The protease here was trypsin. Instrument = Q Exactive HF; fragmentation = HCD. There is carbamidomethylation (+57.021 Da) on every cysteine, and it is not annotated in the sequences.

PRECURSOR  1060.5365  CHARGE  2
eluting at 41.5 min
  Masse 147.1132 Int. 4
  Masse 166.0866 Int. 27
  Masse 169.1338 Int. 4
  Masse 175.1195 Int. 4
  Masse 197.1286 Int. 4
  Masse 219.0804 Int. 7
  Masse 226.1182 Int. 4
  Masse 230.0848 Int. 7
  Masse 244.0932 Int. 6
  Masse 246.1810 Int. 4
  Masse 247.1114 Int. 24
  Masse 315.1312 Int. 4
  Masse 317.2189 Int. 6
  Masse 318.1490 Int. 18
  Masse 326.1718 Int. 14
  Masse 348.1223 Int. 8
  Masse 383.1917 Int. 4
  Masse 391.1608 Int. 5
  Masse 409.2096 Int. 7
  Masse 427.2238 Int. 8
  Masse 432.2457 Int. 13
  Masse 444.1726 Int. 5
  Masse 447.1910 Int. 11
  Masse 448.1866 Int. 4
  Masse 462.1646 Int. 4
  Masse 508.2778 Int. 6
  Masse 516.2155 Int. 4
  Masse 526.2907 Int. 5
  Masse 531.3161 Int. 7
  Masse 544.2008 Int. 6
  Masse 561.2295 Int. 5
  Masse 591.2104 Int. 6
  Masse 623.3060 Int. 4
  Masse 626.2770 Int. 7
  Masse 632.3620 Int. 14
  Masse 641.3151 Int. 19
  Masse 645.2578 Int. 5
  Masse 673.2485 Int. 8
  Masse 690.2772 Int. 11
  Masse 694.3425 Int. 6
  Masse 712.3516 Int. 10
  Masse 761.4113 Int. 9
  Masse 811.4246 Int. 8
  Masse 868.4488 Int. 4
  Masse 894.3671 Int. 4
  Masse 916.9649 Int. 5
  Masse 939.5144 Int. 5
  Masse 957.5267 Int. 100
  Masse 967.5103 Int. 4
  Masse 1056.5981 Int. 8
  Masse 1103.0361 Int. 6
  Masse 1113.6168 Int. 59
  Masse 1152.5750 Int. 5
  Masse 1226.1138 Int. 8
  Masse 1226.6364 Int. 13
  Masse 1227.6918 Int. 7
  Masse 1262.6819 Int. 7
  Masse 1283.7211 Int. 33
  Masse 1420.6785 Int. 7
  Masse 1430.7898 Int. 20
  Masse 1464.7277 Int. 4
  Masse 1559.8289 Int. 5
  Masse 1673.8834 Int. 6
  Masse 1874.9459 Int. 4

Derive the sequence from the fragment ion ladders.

Converting the precursor at m/z 1060.5365 (2+) to neutral mass gives 2119.058 Da.

The y-ion series, read from the C-terminus, with a start of 19.018 (water plus a proton):
y1 147.1132: +128.0954 = K
y2 246.1810: +99.0678 = V
y3 317.2189: +71.0379 = A
y4 432.2457: +115.0268 = D
y5 531.3161: +99.0704 = V
y6 632.3620: +101.0459 = T
y7 761.4113: +129.0493 = E
y9 957.5267: +196.1154 = a gap (could be P + V, in either order)
y10 1056.5981: +99.0714 = V
y11 1113.6168: +57.0187 = G
y13 1283.7211: +170.1043 = a gap (could be A + V, or G + L/I, in either order)
y14 1430.7898: +147.0687 = F
y15 1559.8289: +129.0391 = E
y16 1673.8834: +114.0545 = N
From the last y ion to the whole peptide (MH+): 446.18 = an unresolved gap

b series, read from the N-terminus, starting from a proton (1.007):
b2 247.1114: +246.1041 = a gap (could be M(+15.99) + V, in either order)
b3 318.1490: +71.0376 = A
b4 447.1910: +129.0420 = E
b5 561.2295: +114.0385 = N
b6 690.2772: +129.0477 = E
b8 894.3671: +204.0899 = a gap (could be F + G, in either order)

Given the precursor mass, the b ion at 894.3671 and the y ion at 1283.7211 break bonds that are 57.02 apart: G
Given the precursor mass, the b ion at 894.3671 and the y ion at 1113.6168 break bonds that are 113.09 apart: L/I

Putting the steps together: [246.1041]AENEFGLGV[196.1154]ETVDAVK. This is not a full sequence. Any L could be I.

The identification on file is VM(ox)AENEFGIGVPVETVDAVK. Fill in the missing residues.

- VM(ox): calculated 246.104, observed 246.1041
- PV: calculated 196.121, observed 196.1154
Calculated mass 2119.051 Da; observed 2119.058 Da.

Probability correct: 99%
Peak annotations:
  147.1132 y1
  246.1810 y2
  317.2189 y3
  432.2457 y4
  531.3161 y5
  632.3620 y6
  761.4113 y7
  957.5267 y9
  1056.5981 y10
  1113.6168 y11
  1283.7211 y13
  1430.7898 y14
  1559.8289 y15
  1673.8834 y16
  247.1114 b2
  318.1490 b3
  447.1910 b4
  561.2295 b5
  690.2772 b6
  894.3671 b8
  939.5144 y9-H2O
  383.1917 b4-CH4SO
  626.2770 b6-CH4SO
  673.2485 b6-NH3
  169.1338 int(VP-CO)
  197.1286 int(VP)
  219.0804 int(M(ox)A)
  244.0932 int(EN)
  315.1312 int(AEN)
  326.1718 int(PVE)
  348.1223 int(M(ox)AE)
  391.1608 int(NEF)
  444.1726 int(AENE)
  448.1866 int(NEFG)
  462.1646 int(M(ox)AEN)
  526.2907 int(PVETV)
  641.3151 int(PVETVD)